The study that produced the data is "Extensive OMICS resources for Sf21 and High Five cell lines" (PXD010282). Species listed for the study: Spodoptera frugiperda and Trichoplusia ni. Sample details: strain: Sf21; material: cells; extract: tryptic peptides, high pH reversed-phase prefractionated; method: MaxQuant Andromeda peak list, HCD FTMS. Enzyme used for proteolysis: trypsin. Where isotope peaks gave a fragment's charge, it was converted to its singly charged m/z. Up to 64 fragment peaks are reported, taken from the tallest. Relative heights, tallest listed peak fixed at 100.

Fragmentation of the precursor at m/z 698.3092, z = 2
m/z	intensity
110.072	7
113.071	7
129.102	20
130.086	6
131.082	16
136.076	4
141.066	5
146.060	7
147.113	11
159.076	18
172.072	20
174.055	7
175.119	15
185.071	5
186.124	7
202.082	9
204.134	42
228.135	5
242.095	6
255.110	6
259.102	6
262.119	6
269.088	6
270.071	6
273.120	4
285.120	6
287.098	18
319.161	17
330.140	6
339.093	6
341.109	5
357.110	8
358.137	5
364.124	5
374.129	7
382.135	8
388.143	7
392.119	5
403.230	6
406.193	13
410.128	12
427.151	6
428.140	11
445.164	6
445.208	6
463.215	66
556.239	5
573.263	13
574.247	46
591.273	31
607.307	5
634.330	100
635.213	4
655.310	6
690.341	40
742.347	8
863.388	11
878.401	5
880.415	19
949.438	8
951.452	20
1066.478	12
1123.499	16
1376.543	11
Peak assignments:
mz,ion
463.215,y5
574.247,y6-NH3
204.134,y2
690.341,y7
591.273,y6
129.102,y1-H2O
172.072,int. NG
951.452,y9
880.415,y8
159.076,b2
287.098,int. NGD
319.161,y3
131.082,a2
1123.499,y11
406.193,y4
573.263,y6-H2O
1066.478,y10
863.388,y8-NH3
147.113,y1
428.140,b5-NH3
202.082,int. SN
186.124,y2-H2O
388.143,int. QGSD
374.129,int. SNGD
259.102,int. SNG
445.164,b5
130.086,y1-NH3
445.208,y5-H2O
262.119,int. AW(+3.99)
330.140,b4
255.110,b3-H2O
358.137,int. NGDA
228.135,int. VQ
141.066,b2-H2O
273.120,b3
Top candidate: ASNGDAW(+3.99)VQGSDGK
Probability correct: 90%
Modifications: oxidation to kynurenine on W7 | Calculated monoisotopic mass: 1394.6062 Da | Explained intensity: 66% | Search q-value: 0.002 | Order taken from the database: A1-S2